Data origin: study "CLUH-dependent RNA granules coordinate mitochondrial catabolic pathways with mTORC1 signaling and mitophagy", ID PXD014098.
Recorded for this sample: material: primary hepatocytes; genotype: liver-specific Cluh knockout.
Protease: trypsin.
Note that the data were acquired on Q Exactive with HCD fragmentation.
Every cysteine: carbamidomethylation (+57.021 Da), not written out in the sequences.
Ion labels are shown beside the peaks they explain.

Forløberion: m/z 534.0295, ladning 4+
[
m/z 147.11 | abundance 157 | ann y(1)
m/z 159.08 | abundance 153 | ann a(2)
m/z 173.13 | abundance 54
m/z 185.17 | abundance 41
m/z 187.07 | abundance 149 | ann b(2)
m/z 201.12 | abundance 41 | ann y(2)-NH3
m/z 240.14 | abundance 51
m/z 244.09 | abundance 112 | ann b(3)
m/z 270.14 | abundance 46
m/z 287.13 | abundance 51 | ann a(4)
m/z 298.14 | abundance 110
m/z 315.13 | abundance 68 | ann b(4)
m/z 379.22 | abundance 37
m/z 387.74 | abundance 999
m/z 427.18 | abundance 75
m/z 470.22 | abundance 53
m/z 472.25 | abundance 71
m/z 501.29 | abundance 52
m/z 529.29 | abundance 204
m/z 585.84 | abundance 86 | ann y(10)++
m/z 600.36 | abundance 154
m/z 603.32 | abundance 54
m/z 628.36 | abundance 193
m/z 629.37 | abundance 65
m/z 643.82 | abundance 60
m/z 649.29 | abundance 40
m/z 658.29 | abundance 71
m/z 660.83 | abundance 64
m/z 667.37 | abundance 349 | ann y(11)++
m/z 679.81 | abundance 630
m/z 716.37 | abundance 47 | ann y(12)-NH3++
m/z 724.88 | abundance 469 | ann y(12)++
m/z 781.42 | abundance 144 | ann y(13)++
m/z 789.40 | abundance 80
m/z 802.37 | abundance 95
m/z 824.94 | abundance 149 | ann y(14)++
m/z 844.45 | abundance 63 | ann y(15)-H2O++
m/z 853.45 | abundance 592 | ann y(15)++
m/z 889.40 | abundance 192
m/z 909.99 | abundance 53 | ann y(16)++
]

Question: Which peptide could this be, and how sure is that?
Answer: GEGAIGSLDYTPEERRALAK
Confidence in the match: high, 99%

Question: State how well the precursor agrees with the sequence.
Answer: theoretical_mz=534.0288; error=+1.3 ppm.

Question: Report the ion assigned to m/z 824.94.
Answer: m/z 824.94 is assigned as y(14)++, that is, the last 14 residues (SLDYTPEERRALAK), charge 2+.